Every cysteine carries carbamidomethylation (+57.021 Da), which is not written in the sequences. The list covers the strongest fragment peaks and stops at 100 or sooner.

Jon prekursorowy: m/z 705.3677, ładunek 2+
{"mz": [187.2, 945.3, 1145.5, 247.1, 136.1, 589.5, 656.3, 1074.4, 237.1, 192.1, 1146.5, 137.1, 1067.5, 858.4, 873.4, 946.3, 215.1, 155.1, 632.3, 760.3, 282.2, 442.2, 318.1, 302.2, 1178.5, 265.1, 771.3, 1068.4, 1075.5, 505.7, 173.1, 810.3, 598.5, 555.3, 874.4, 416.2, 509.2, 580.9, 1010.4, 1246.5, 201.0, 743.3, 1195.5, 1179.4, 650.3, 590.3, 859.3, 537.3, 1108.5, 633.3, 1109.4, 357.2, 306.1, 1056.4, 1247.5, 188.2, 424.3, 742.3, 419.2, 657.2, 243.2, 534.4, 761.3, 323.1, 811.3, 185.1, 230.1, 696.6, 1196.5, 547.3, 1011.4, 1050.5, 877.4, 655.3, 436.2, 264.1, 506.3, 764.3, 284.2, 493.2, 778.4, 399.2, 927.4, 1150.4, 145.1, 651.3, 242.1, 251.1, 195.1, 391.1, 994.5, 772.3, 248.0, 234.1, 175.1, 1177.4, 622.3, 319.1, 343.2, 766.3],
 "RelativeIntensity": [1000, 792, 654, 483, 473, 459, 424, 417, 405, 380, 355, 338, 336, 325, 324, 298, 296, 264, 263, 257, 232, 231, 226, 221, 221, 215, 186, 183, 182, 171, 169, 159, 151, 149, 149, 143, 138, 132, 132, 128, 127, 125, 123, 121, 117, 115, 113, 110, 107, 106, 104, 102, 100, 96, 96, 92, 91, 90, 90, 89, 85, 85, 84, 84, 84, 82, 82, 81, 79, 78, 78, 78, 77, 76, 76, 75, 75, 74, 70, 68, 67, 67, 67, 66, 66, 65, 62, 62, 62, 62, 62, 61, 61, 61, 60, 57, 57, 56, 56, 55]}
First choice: TIQGHLQSENFK(+8) - 0.99
Molecular formula: C55[13C]6H96N16[15N]2O20
Precursor error: +1.3 ppm
Precursor neutral mass: 1408.721 Da
Order taken from the database: T1-I2, S8-E9
Marked peaks: {"155.1": "y1", "187.2": "a2", "215.1": "b2", "284.2": "y2-H2O", "302.2": "y2", "343.2": "b3", "399.2": "y3-NH3", "416.2": "y3", "509.2": "a5", "534.4": "y9++", "537.3": "b5", "598.5": "y10++", "622.3": "a6", "632.3": "y5", "650.3": "b6", "651.3": "b6 13C", "696.6": "precursor-H2O++", "742.3": "y6-H2O", "760.3": "y6", "778.4": "b7", "873.4": "y7", "874.4": "y7 13C", "994.5": "b9", "1010.4": "y8", "1011.4": "y8 13C", "1050.5": "y9-NH3", "1067.5": "y9", "1068.4": "y9 13C", "1108.5": "b10", "1178.5": "y10-NH3", "1179.4": "y10-NH3 13C", "1195.5": "y10", "1196.5": "y10 13C"}

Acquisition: The specimen is from Homo sapiens. Instrument for these spectra: Orbitrap Fusion. Low-resolution MS/MS; allow 0.5 m/z on fragment masses.